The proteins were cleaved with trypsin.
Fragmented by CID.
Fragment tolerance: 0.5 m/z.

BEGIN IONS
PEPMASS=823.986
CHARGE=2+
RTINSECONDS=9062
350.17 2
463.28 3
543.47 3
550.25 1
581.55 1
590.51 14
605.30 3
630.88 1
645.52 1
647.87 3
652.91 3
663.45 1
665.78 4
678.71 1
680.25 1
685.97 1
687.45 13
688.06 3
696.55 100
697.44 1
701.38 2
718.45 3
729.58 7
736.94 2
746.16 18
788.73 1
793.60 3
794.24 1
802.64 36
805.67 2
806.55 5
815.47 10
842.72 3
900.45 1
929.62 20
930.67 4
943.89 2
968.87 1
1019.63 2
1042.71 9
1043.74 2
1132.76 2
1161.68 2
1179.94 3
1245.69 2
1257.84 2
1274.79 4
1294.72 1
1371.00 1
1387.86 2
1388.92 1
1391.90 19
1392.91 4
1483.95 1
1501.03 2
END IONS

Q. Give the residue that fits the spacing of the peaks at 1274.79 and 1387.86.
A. Measured gap 113.07 versus residue mass 113.08: a match to leucine or isoleucine (L/I).

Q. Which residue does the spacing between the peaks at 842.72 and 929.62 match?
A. Subtraction gives 86.90, which matches the residue mass of serine (S) (87.03).

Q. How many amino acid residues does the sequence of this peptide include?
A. Residue count: 14.

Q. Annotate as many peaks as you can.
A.
* 543.47 = y5
* 729.58 = y6
* 842.72 = y7
* 929.62 = y8
* 1042.71 = y9
* 1179.94 = y10
* 590.51 = y10(2+)
* 647.87 = y11(2+)
* 1391.90 = y12
* 696.55 = y12(2+)
* 746.16 = y13(2+)
* 605.30 = b5
* 718.45 = b6
* 1274.79 = b11
* 1387.86 = b12
* 687.45 = y12-18(2+)
* 930.67 = y8 isotope
* 1043.74 = y9 isotope
* 1388.92 = b12 isotope
* 1392.91 = y12 isotope

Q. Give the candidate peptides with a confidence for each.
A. {"[Carbamyl]-LVPDHISLWGLLLK": "probable, 85%"}